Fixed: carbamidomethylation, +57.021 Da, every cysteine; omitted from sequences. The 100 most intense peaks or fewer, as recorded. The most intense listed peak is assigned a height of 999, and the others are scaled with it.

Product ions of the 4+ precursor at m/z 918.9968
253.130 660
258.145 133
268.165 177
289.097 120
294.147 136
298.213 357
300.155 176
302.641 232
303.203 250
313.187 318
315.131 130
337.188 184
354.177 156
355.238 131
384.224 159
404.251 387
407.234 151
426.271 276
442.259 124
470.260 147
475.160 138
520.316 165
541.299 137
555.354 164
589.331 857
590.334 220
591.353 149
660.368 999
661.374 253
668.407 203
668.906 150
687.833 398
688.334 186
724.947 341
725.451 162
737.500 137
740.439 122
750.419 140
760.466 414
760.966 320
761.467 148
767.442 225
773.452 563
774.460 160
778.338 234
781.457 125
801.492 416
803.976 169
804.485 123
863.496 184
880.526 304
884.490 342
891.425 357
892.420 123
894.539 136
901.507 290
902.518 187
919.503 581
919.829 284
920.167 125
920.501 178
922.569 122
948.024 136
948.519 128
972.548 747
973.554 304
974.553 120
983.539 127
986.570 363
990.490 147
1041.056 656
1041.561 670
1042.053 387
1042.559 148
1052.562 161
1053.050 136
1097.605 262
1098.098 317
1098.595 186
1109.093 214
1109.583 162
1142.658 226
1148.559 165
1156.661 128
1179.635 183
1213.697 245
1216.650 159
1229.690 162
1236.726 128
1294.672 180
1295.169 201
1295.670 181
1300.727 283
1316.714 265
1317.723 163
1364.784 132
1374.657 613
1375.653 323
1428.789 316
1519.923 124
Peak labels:
258.145,y5-NH3++
289.097,internal CQ
300.155,internal ADL
303.203,y3
313.187,internal IAQ
315.131,internal QAD
384.224,internal AQLA
404.251,y4
426.271,internal IAQL
442.259,y9-H2O++
475.160,internal CQAD
555.354,b5
589.331,y6
590.334,y6 13C
660.368,y7
661.374,y7 13C
668.407,b12++
668.906,b12++ 13C
724.947,b13++
725.451,b13++ 13C
760.466,b14++
760.966,b14++ 13C
761.467,b14++ 13C2
773.452,y8
774.460,y8 13C
803.976,b15++
884.490,y9-NH3
901.507,y9
902.518,y9 13C
948.024,b17++
948.519,b17++ 13C
972.548,y10
973.554,y10 13C
974.553,y10 13C2
983.539,b18++
1041.056,b19++
1041.561,b19++ 13C
1097.605,b20++
1098.098,b20++ 13C
1098.595,b20++ 13C2
1142.658,y12
1229.690,y13
1294.672,b24++
1295.169,b24++ 13C
1295.670,b24++ 13C2
1316.714,y14
1317.723,y14 13C
1519.923,b14
ID: IKELAPIRLETALASCQADLYSSGIAQLAGQTVGK
Estimated confidence: almost certain
Chemical formula: C160H270N44O52S
Precursor error: +0.7 ppm
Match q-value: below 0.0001
Protein match: Eukaryotic translation initiation factor 3 (EmuJ_000117100, A0A087VZ29)

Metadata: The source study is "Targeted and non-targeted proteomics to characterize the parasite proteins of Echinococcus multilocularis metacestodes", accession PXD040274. The analysed material came from Echinococcus multilocularis. Proteolysis was carried out with trypsin. Ions fragmented via HCD.